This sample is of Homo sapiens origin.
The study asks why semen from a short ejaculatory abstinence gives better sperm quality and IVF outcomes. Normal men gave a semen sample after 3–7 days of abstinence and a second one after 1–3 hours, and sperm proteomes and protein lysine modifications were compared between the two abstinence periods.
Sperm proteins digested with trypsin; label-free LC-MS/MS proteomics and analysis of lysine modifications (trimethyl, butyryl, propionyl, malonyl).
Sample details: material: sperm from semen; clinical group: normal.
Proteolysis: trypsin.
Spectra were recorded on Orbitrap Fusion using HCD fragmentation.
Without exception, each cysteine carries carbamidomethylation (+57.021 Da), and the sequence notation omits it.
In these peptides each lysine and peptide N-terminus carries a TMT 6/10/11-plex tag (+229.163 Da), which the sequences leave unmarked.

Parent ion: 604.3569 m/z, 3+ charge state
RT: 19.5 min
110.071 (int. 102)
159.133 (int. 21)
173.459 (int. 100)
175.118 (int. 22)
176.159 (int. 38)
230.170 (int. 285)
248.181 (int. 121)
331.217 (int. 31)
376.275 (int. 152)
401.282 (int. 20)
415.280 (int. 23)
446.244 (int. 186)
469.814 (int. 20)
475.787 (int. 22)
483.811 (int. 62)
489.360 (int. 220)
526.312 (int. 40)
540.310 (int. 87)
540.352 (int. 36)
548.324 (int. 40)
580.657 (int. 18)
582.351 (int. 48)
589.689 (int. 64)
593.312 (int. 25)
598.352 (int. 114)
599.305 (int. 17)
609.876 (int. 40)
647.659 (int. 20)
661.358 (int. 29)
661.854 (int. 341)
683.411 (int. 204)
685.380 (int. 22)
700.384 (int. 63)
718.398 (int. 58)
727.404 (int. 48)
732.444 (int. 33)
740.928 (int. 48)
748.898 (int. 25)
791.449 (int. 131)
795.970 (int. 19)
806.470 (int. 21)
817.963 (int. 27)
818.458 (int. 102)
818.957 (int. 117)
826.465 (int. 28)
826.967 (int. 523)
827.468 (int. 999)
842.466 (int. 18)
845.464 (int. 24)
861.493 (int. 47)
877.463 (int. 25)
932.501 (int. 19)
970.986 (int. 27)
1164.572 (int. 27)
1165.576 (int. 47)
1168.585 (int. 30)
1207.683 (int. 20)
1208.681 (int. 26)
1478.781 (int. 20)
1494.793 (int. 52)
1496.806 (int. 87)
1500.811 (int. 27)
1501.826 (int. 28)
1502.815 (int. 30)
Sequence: TDFKEQDIK
Estimated probability: 99%
Mods: only the fixed ones
Monoisotopic mass: 1810.0445 Da
Error: +2.4 ppm
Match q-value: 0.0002
Neutral mass: 1810.049 Da
Fragment matches: {"230.170": "cleaved tag", "331.217": "b1", "376.275": "y1", "446.244": "b2", "475.787": "b4^2", "489.360": "y2", "540.310": "b5^2", "593.312": "b3", "598.352": "parent-H2O^3", "609.876": "y6^2", "661.854": "b7^2", "683.411": "y7^2", "718.398": "b8^2", "732.444": "y4", "740.928": "y8^2", "861.493": "y5"}